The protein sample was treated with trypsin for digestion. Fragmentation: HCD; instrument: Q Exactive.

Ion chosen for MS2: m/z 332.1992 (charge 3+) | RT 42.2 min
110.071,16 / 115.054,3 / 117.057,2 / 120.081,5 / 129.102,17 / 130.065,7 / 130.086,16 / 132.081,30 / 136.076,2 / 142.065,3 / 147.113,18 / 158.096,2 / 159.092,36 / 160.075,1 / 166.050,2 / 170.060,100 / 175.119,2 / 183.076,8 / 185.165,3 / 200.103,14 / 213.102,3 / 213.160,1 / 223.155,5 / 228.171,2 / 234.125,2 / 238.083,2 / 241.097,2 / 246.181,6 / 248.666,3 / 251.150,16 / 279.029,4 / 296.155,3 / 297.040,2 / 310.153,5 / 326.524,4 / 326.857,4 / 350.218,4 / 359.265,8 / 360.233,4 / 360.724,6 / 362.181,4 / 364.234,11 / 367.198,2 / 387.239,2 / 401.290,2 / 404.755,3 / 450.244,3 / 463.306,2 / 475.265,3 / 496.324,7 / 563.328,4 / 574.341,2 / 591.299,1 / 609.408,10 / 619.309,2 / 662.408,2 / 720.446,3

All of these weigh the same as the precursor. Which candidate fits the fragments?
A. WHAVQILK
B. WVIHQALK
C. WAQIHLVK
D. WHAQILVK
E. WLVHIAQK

WAQIHLVK, candidate C. Ion types: b and y; matched: 2 for A, 2 for B, 7 for C, 4 for D and 2 for E.

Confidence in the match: almost certain
What each peak is: {"159.092": "imm W", "147.113": "y1", "129.102": "y1-H2O", "130.086": "y1-NH3", "110.071": "imm H", "364.234": "int IHL", "609.408": "y5", "359.265": "y3", "496.324": "y4", "360.724": "y6-NH3++", "246.181": "y2", "310.153": "b5-NH3++", "350.218": "int HLV", "326.857": "precursor-NH3+++ isotope", "326.524": "precursor-NH3+++", "248.666": "y4++", "404.755": "y7++", "450.244": "int AQIH", "720.446": "y6-NH3", "228.171": "y2-H2O"}